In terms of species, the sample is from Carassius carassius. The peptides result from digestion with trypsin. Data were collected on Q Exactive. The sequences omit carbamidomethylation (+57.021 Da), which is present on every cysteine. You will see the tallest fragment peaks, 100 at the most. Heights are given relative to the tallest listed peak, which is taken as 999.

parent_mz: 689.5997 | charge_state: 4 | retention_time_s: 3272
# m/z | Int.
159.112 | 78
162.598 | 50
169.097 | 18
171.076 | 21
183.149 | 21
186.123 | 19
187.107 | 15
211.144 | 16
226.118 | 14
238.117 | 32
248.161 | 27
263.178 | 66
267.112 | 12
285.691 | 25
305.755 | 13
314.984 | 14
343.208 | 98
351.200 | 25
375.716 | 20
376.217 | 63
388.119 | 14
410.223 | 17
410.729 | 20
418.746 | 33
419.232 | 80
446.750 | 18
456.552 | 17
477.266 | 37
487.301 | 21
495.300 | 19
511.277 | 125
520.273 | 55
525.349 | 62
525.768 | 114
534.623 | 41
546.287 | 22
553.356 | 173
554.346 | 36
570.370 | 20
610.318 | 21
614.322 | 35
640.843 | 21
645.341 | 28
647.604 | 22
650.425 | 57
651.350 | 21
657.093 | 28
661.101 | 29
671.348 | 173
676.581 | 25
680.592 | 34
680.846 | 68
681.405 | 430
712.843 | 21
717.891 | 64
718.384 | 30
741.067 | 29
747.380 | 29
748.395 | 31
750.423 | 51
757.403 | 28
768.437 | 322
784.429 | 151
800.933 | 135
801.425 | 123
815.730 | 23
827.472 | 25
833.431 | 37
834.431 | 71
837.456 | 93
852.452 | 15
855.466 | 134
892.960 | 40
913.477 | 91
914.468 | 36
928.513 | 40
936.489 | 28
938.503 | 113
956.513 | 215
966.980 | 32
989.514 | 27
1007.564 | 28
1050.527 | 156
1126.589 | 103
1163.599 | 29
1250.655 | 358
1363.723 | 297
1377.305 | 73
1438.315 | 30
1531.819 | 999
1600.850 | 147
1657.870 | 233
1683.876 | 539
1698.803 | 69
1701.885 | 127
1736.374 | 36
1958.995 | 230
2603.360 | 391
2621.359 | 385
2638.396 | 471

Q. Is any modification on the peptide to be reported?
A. Modified: yes (phosphorylation on S11).

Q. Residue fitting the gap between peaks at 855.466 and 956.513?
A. The peaks are 101.047 apart, matching threonine (T) with residue mass 101.048.

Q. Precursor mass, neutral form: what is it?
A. In daltons, 2754.370, from (m/z − 1.00728) × 4.

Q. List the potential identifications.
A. SVRPIQSSTTS[Phospho]PAISIHELGHTGATK
Confidence in the match: 0.95

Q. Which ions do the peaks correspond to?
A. 248.161 -> y2, 376.217 -> y4, 477.266 -> y5, 614.322 -> y6, 671.348 -> y7, 784.429 -> y8, 913.477 -> y9, 1050.527 -> y10, 525.768 -> y10²⁺, 1163.599 -> y11, 1250.655 -> y12, 1363.723 -> y13, 717.891 -> y14²⁺, 1531.819 -> y15, 511.277 -> y15³⁺, 1698.803 -> y16, 187.107 -> b2, 343.208 -> b3, 681.405 -> b6, 768.437 -> b7, 855.466 -> b8, 956.513 -> b9, 757.403 -> y15-H2O²⁺, 1600.850 -> y16-H3PO4, 800.933 -> y16-H3PO4²⁺, 1701.885 -> y17-H3PO4, 169.097 -> b2-H2O, 750.423 -> b7-H2O, 375.716 -> b7-H2O²⁺, 837.456 -> b8-H2O, 419.232 -> b8-H2O²⁺, 938.503 -> b9-H2O, 520.273 -> b10-H2O²⁺, 1126.589 -> b11-H3PO4, 159.112 -> a2, 827.472 -> a8, 928.513 -> a9, 183.149 -> internal-PI-CO, 211.144 -> internal-PI, 495.300 -> internal-RPIQ